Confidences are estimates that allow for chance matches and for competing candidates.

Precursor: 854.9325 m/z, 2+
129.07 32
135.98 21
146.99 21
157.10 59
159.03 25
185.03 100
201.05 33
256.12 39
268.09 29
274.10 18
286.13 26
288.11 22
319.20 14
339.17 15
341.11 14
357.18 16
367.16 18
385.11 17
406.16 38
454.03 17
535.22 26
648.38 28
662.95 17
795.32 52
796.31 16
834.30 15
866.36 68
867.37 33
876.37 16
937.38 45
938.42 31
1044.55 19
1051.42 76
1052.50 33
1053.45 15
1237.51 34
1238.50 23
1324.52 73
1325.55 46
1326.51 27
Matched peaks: y1 +K (146.99), y3 +TA (319.20), y4 +S (406.16), y5 +E (535.22), y6 +L (648.38), y7 +F (795.32), y8 +A (866.36), y9 +A (937.38), y10 +N (1051.42), y11 +W (1237.51), y12 +S (1324.52), y12++ (662.95), b2 +AL (185.03), b3 +A (256.12), b4 +E (385.11), y1-H2O (129.07), y2-NH3 (201.05), b4-H2O (367.16), b5-H2O (454.03), a2 (157.10), a4 (357.18), imm(W) (159.03), y7 iso1 (796.31), y8 iso1 (867.37), y9 iso1 (938.42), y10 iso1 (1052.50), y11 iso1 (1238.50), y12 iso1 (1325.55)
Potential peptides:
1) ALAESWNAAFLESTAK, 0.99
PTMs: none | Molecular formula: C77H117N19O25 | Matched intensity: 81% | Cleavages seen: 13 of 15 | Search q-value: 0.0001 | Organism: Xenopus laevis

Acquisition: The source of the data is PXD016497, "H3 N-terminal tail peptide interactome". The sample under study is from Xenopus laevis. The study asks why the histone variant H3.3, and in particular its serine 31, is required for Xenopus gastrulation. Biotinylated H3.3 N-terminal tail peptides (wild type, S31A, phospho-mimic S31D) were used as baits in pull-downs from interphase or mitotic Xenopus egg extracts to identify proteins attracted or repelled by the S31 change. Sample details: material: egg extract; extract: biotinylated H3.3 N-terminal tail peptide pull-down, streptavidin beads. Cleavage enzyme: trypsin. How were the spectra acquired? On Orbitrap Fusion, using HCD. Fragment m/z values are accurate only to about 0.5.